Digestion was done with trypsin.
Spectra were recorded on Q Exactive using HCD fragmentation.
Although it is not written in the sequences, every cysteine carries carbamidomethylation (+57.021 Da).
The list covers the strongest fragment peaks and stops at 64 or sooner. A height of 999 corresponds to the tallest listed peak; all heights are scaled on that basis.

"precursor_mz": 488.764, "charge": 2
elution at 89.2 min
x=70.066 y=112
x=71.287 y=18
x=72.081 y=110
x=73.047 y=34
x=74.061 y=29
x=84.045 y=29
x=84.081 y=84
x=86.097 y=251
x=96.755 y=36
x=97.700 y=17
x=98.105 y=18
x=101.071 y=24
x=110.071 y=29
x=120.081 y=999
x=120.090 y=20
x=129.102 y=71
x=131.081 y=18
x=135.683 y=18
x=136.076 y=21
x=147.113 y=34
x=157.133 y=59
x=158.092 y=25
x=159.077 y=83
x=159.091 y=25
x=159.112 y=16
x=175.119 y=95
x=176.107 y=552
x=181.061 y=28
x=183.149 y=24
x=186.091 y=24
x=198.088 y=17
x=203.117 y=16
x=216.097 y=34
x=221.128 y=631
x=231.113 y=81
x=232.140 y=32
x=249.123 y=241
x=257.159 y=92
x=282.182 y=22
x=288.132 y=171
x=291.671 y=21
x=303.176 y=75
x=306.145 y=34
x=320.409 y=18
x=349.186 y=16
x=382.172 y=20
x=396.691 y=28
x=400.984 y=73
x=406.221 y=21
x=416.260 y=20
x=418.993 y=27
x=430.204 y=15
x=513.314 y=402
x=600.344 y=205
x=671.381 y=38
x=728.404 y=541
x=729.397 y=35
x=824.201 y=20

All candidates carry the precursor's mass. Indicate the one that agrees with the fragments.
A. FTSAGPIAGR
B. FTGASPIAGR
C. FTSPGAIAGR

Option B.

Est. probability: 99%
Assignments:
mz,ion
175.119,y1
232.140,y2
303.176,y3
416.260,y4
513.314,y5
257.159,y5^2
600.344,y6
671.381,y7
728.404,y8
249.123,b2
306.145,b3
158.092,y1-NH3
291.671,y6-H2O^2
406.221,y9-H2O^2
231.113,b2-H2O
288.132,b3-H2O
221.128,a2
131.081,TG-CO internal
159.077,TG internal
198.088,GAS-H2O internal
216.097,GAS internal
282.182,PIA internal
70.066,P immonium
74.061,T immonium
86.097,L/I immonium
120.081,F immonium